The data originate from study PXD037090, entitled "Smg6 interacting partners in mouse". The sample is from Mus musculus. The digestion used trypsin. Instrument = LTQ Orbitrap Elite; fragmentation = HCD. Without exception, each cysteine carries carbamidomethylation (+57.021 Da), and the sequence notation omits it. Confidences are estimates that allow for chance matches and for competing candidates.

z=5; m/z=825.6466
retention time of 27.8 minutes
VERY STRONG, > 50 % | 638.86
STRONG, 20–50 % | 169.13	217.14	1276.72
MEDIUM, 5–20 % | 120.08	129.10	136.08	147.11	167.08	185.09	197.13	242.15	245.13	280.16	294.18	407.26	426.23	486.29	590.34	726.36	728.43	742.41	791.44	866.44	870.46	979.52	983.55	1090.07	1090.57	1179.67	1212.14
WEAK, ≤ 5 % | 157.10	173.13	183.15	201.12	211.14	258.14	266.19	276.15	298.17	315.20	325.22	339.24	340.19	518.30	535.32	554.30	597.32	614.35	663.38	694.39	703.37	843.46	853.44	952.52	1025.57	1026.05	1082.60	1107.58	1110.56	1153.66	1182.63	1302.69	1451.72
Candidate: IMPVKQSYYLQTQDPIKLFEPSLQPPVIQQQPLEK
ID confidence: good, 90%
Could also be: none found
Calculated monoisotopic mass: 4123.2068 Da
Precursor error: -2.5 ppm
Intensity explained: 83%
Bond coverage: 12 of 34
Protein's organism: Mus musculus
Order not shown by the fragments: I1-M2, P3-Y9, L10-E20, P21-Q24, P26-V27, P32-L33
Peak identities: 638.86: y11^2, 217.14: a2, 169.13: int. PV-CO, 1276.72: y11, 486.29: y4, 426.23: int. PSLQ, 245.13: b2, 1179.67: y10, 294.18: int. PPV, 129.10: y1-H2O, 983.55: y8, 870.46: y7, 185.09: int. PS, 242.15: int. LQ, 407.26: int. PPVI, 197.13: int. PV, 728.43: int. PIKLFE, 742.41: y6, 136.08: immonium Y, 590.34: y10^2, 120.08: immonium F, 280.16: int. PSL-H2O, 167.08: int. PS-H2O, 1212.14: b20^2, 147.11: y1, 276.15: y2, 597.32: y5-NH3, 853.44: y7-NH3, 340.19: int. PLE, 703.37: int. PVKQSY, 535.32: int. PPVIQ, 518.30: int. KLFE, 258.14: y2-H2O, 325.22: int. PVK, 183.15: int. PI-CO, 614.35: y5, 201.12: int. SL, 298.17: int. PSL, 663.38: int. PPVIQQ, 1110.56: b9, 694.39: int. PVIQQQ, 211.14: int. PI, 157.10: int. PS-CO, 173.13: int. SL-CO, 339.24: int. PIK